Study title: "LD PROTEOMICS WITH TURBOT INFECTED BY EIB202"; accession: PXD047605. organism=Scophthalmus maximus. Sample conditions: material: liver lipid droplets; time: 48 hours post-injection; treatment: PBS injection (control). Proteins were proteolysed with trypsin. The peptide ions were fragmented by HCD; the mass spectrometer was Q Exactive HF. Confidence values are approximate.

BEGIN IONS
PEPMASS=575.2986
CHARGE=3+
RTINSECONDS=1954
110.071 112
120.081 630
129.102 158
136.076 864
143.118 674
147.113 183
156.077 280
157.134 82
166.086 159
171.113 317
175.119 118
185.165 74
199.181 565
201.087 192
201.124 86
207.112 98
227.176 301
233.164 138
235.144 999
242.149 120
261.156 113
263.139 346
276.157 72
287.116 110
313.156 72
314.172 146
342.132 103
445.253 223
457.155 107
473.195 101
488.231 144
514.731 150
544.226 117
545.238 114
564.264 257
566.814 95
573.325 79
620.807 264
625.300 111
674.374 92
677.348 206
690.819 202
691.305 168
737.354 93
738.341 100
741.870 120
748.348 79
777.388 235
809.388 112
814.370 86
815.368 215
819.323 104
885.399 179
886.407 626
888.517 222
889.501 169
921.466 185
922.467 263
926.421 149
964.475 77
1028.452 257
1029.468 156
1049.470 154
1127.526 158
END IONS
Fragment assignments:
ion	m/z
imm H	110.071
y1-18	129.102
imm Y	136.076
a2	143.118
y1	147.113
b2	171.113
b3	242.149
y2	261.156
LAE internal	314.172
y9^2	514.731
y10^2	564.264
y11^2	620.807
y12^2	677.348
y13^2	741.870
y14^2	777.388
y9	1028.452
y10	1127.526
Putative IDs:
1. GLAELLVGGSHYHENK | very strong
Calculated monoisotopic mass: 1722.8689 Da | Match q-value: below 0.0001 | Protein: VWFA domain-containing protein (col6a1, A0A8D3APR1) | Measured neutral mass: 1722.874 Da